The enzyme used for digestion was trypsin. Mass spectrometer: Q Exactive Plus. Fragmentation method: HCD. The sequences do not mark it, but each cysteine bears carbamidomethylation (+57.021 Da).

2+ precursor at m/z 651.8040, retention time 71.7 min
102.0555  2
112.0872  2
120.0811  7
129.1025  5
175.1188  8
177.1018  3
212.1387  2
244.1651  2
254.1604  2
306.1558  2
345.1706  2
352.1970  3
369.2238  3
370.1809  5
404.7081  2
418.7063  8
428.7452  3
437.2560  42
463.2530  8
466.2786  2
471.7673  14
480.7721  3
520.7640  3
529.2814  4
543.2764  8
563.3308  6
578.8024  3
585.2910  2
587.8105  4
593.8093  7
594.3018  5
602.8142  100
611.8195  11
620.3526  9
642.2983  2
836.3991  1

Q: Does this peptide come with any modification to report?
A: Yes, phosphorylation on S3.

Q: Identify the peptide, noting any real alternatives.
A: FDS[+79.9663]PRGPPPPR (confidence 99%)

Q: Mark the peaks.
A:
112.0872,imm R-NH3
120.0811,imm F
175.1188,y1
254.1604,y2-H2O
352.1970,y3-NH3
369.2238,y3
370.1809,b7-H3PO4(2+)
418.7063,b8-H3PO4(2+)
428.7452,y8-NH3(2+)
437.2560,y8(2+)
466.2786,y4
471.7673,y9-H3PO4(2+)
520.7640,y9(2+)
529.2814,y10-H3PO4(2+)
563.3308,y5
602.8142,precursor-H3PO4(2+)
620.3526,y6
642.2983,b6-H3PO4
836.3991,b8-H3PO4

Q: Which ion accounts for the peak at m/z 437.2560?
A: It is y8(2+) at m/z 437.2560: the last 8 residues (PRGPPPPR), charge 2+.

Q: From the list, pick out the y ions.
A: y1, y3, y4, y5, y6, y8 and y9.